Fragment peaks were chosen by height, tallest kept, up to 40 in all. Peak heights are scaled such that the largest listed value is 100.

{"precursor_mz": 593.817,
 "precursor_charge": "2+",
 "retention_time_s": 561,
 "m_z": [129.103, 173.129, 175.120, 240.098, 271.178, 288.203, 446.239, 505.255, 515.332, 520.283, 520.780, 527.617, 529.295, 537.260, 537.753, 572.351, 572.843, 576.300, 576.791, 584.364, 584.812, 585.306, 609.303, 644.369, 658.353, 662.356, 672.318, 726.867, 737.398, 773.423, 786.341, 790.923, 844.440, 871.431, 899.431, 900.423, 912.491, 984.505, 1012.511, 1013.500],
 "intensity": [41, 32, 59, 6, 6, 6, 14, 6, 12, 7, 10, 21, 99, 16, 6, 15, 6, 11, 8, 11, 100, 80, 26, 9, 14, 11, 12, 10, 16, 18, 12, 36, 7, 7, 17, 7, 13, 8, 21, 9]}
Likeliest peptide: EQREENILR - almost certain
Mods: none
Monoisotopic mass: 1185.6102 Da
Cleavages seen: 7 of 8
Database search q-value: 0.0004
Protein match: GTP diphosphokinase (DEACI_2374, A0A8S0XXG4)
Position in protein: 477-485
Precursor neutral mass: 1185.619 Da
Peak labels:
y1 175.120
y2 288.203
y4 515.332
y5 644.369
y6 773.423
y8++ 529.295
b6 786.341
b7 899.431
b8 1012.511
y2-NH3 271.178
y7-NH3 912.491
y8-H2O++ 520.283
y8-NH3++ 520.780
b2-H2O 240.098
a7 871.431
prec-H2O++ 584.812
prec-NH3++ 585.306
Another precursor seems to contribute: TVKEKEETVKYAAER [z=3] - y4 446.239, y5 609.303, y6 737.398, b7 844.440

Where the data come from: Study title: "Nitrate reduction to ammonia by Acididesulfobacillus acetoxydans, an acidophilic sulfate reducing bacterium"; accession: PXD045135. Species of origin: Acididesulfobacillus acetoxydans. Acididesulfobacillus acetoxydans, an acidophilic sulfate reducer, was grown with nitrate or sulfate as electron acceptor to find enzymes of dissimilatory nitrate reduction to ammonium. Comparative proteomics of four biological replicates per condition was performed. Conditions of this sample: strain: DSM 29876; material: cells; medium: anoxic basal medium with glycerol and yeast extract; time: mid-exponential phase; treatment: nitrate as electron acceptor (20 mM nitrate). Digested with trypsin. The peptide ions were fragmented by HCD; the mass spectrometer was Orbitrap Exploris 480.